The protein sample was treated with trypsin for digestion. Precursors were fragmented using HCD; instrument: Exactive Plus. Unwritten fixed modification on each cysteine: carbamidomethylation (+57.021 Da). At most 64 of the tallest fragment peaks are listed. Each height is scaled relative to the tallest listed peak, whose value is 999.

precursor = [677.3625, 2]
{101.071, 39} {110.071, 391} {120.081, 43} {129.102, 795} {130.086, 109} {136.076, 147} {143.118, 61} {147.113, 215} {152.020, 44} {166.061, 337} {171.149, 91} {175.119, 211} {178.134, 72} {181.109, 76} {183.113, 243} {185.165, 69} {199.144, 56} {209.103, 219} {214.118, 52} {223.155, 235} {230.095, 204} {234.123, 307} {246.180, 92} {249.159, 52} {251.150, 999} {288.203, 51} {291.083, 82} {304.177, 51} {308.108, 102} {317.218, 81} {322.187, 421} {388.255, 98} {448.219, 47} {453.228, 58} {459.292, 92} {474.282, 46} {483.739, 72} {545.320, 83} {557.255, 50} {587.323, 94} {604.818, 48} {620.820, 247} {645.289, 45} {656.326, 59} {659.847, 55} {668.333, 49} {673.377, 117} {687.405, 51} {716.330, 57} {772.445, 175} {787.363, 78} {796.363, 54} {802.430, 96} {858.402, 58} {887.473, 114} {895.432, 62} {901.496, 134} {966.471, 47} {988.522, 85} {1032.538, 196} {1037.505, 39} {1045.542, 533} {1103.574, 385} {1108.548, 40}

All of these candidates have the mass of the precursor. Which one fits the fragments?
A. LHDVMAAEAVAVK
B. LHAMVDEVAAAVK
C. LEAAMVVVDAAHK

The answer is B, LHAMVDEVAAAVK. Match counts for b and y ions: 9 for A, 21 for B and 2 for C.

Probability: 99%
Peak labels:
251.150: b(2)
129.102: y(1)-18
322.187: b(3)
110.071: Imm-H
1103.574: y(11)
620.820: y(12)^2
223.155: a(2)
209.103: internal HA
147.113: y(1)
1032.538: y(10)
901.496: y(9)
130.086: y(1)-17
388.255: y(4)
802.430: y(8)
459.292: y(5)
246.180: y(2)
317.218: y(3)
181.109: internal HA-28
483.739: b(9)^2
895.432: b(8)
453.228: b(4)
796.363: b(7)
214.118: internal AAA
687.405: y(7)
304.177: b(3)-18
448.219: b(8)^2
966.471: b(9)
1108.548: b(11)
1037.505: b(10)